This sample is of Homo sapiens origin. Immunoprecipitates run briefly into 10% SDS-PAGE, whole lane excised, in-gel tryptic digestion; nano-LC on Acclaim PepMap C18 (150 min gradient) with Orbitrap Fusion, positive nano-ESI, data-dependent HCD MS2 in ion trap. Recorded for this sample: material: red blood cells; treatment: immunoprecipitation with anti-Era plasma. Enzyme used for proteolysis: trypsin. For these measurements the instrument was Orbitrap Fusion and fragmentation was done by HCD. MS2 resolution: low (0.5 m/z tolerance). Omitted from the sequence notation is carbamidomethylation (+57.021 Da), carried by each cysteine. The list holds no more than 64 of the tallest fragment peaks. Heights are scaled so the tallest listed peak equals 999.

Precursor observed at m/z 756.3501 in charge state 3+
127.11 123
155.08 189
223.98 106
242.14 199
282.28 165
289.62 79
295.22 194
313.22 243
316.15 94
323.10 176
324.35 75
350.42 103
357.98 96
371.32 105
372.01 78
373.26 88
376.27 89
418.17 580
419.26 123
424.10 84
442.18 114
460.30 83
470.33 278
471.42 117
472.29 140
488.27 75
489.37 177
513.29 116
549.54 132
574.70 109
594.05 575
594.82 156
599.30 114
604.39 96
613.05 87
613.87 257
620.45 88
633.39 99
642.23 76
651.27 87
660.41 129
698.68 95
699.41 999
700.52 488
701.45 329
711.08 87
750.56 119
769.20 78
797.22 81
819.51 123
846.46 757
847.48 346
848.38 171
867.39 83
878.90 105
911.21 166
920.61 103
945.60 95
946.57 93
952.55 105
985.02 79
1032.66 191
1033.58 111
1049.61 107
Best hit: VSIM[+15.9949]SYALQAEM[+15.9949]NHFHSNR
Probability correct: 90%
Other contenders: nothing close
Mods: oxidation on M4 and oxidation on M12
Monoisotopic mass: 2266.0259 Da
Error: +1.1 ppm
Matched intensity: 13%
Bonds covered: 6 of 18
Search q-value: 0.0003
From protein: Sorting nexin-9 (SNX9, Q9Y5X1)
Species: Homo sapiens
Measured neutral mass: 2266.028 Da
Marked peaks:
ion	m/z
b3-18	282.28
y3	376.27
y4	513.29
y9^2+	594.05
y5-18	642.23
y5	660.41
y6	797.22
y14^2+	867.39
y15^2+ or y7	911.21